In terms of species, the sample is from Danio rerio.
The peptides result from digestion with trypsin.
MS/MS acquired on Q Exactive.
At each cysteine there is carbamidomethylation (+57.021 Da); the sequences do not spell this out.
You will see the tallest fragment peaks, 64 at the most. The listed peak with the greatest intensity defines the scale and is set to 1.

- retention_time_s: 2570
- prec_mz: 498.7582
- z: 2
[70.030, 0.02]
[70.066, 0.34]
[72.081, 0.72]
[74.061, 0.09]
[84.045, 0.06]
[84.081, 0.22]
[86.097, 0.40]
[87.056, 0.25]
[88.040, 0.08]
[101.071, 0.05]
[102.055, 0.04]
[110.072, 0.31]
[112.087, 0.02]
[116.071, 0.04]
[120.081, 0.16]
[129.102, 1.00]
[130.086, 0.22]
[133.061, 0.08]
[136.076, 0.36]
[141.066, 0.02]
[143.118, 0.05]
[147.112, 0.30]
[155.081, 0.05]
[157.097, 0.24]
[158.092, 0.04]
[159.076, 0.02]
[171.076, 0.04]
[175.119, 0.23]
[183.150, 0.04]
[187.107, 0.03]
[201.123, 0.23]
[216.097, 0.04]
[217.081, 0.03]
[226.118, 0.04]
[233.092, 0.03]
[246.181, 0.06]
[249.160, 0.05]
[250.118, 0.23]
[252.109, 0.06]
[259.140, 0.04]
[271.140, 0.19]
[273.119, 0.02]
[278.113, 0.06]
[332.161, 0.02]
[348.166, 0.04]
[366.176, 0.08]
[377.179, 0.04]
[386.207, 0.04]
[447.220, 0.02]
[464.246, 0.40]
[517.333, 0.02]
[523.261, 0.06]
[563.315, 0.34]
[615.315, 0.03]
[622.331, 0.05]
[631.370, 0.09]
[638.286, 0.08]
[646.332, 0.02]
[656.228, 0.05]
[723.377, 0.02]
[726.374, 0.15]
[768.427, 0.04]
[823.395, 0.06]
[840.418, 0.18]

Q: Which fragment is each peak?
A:
| m/z | ion |
|---|---|
| 175.119 | y1+ |
| 464.246 | y4+ |
| 563.315 | y5+ |
| 726.374 | y6+ |
| 840.418 | y7+ |
| 157.097 | b2+ |
| 271.140 | b3+ |
| 158.092 | y1-NH3+ |
| 259.140 | y2-NH3+ |
| 447.220 | y4-NH3+ |
| 823.395 | y7-NH3+ |
| 129.102 | a2+ |
| 187.107 | internal-VS |
| 250.118 | internal-NY-CO |
| 278.113 | internal-NY |
| 377.179 | internal-VNY |
| 72.081 | imm V |
| 74.061 | imm T |
| 87.056 | imm N |
| 112.087 | imm R-NH3 |
| 136.076 | imm Y |

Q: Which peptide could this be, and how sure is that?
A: GVNYVSTTR
Confidence: 99%

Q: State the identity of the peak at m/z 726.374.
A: m/z 726.374 = y6+; the last 6 residues (YVSTTR), charge 1+.

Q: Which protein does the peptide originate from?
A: Cathepsin Z (ctsz, Q5XJD4), residues 65 to 73.

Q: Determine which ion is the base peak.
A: The ion observed at m/z 129.102 is a2+. It represents the first 2 residues (GV), charge 1+, minus CO.

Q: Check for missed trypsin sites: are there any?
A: Missed cleavages: none.